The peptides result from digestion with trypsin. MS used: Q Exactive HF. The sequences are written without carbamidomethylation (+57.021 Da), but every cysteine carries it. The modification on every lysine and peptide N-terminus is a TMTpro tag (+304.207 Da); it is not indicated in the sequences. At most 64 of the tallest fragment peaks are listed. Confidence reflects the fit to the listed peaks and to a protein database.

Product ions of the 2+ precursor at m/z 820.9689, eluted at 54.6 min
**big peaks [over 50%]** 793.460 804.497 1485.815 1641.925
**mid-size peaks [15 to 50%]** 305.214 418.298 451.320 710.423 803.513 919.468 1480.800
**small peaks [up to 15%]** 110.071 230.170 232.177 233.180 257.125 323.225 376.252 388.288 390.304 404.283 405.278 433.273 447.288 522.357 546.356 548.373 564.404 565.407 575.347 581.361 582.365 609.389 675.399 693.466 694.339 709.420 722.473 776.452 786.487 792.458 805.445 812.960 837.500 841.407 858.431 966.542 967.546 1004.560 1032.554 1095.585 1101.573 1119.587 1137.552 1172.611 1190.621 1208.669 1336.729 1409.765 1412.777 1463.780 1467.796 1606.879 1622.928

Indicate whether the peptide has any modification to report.
No, there is none to report.

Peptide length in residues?
It contains 9 residues.

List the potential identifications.
QLEEDISAK, 0.99

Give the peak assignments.
451.320  y1+
522.357  y2+
609.389  y3+
722.473  y4+
837.500  y5+
966.542  y6+
1095.585  y7+
1208.669  y8+
433.273  b1+
546.356  b2+
675.399  b3+
919.468  b5+
1032.554  b6+
1119.587  b7+
1190.621  b8+
1101.573  b7-H2O+
1172.611  b8-H2O+
405.278  a1+
1004.560  a6+
305.214  intact tag
967.546  y6+ isotope

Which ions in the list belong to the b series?
b1, b2, b3, b5, b6, b7 and b8.

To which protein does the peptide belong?
Isoform 2 of Tropomyosin alpha-1 chain (Tpm1, P04692-2), residues 38 to 46; it is shared, with other genes numbering 2.

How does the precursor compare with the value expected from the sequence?
The error is -2.8 ppm, given a calculated m/z of 820.9712.

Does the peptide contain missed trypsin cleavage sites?
No missed cleavages.